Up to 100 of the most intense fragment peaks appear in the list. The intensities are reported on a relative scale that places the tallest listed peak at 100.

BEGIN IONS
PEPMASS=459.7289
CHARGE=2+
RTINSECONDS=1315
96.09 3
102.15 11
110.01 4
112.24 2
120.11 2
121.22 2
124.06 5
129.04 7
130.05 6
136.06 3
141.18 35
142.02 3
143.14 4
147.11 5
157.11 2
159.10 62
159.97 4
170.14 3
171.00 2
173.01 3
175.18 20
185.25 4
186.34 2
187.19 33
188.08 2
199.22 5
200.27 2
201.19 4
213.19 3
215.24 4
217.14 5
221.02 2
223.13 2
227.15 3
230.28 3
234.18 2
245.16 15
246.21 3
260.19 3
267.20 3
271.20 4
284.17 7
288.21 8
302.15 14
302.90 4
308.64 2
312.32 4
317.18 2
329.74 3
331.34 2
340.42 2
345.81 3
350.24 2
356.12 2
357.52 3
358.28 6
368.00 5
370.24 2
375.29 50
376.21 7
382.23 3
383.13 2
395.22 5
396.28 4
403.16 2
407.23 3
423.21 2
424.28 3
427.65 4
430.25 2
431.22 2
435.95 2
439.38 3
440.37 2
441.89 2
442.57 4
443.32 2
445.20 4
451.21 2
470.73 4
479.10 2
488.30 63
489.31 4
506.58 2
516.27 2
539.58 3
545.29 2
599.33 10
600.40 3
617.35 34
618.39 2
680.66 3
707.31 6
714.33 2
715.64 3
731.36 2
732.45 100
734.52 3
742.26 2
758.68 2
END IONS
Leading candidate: GEDELSLR (prob. 99%)
Formula: C37H63N11O16 | Theoretical neutral mass: 917.4454 Da | Error: -2.4 ppm | Intensity explained: 60% | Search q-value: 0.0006 | Protein match: Mitogen-activated protein kinase kinase kinase 21 (MAP3K21, Q5TCX8) | Protein's organism: Homo sapiens
Peaks accounted for: {"157.11": "y(1)-H2O", "159.10": "a(2)", "175.18": "y(1)", "187.19": "b(2)", "245.16": "y(4)^2", "271.20": "y(2)-NH3", "284.17": "b(3)-H2O", "288.21": "y(2)", "302.15": "b(3)", "375.29": "y(3)", "376.21": "y(3) iso1", "488.30": "y(4)", "489.31": "y(4) iso1", "599.33": "y(5)-H2O", "617.35": "y(5)", "618.39": "y(5) iso1", "732.45": "y(6)"}

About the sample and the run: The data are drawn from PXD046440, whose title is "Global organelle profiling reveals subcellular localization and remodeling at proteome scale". Organisms in this study: Homo sapiens and Human coronavirus OC43. Sample details: strain: HEK293; material: cells. For digestion, trypsin was used. MS2 spectra: HCD, acquired on Orbitrap Fusion Lumos. Fragments were measured at unit resolution, so match them within 0.5 m/z.